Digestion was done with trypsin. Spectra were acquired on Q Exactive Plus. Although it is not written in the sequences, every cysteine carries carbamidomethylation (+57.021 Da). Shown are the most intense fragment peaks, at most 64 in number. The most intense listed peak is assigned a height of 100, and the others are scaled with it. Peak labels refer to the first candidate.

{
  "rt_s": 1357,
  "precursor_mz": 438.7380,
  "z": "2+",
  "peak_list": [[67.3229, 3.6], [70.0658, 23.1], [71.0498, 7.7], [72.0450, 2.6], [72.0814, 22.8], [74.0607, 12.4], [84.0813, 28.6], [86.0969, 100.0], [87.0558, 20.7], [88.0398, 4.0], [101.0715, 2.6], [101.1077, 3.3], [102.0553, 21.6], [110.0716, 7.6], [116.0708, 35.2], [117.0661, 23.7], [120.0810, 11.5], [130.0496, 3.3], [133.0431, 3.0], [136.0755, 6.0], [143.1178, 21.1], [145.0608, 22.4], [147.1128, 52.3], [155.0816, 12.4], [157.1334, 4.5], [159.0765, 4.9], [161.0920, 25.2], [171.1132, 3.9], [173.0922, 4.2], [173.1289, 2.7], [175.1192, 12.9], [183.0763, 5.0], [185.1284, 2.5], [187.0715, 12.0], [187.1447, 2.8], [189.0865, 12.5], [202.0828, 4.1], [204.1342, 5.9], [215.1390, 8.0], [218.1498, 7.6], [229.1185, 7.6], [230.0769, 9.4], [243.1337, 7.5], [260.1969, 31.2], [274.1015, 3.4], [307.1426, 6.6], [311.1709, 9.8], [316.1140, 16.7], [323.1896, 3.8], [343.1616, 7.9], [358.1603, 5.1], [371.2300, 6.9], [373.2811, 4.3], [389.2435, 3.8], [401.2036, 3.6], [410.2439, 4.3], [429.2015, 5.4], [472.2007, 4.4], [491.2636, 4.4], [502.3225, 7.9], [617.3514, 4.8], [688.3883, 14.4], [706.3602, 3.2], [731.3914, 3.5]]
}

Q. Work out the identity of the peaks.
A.
| m/z | ion |
|---|---|
| 147.1128 | y1 +K |
| 260.1969 | y2 +L |
| 373.2811 | y3 +I |
| 502.3225 | y4 +E |
| 688.3883 | y6 +GE |
| 189.0865 | b2 +ST |
| 161.0920 | a2 |
| 316.1140 | internal GEE |
| 429.2015 | internal GEEI |
| 74.0607 | imm(T) |
| 84.0813 | imm(K-NH3) |
| 86.0969 | imm(L/I) |
| 101.1077 | imm(K) |
| 102.0553 | imm(E) |

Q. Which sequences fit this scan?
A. STGEEILK
Estimated confidence: 0.99

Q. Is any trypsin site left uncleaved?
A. Missed cleavages: none.

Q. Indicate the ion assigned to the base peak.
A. The ion imm(L/I) accounts for m/z 86.0969: the immonium ion of leucine or isoleucine.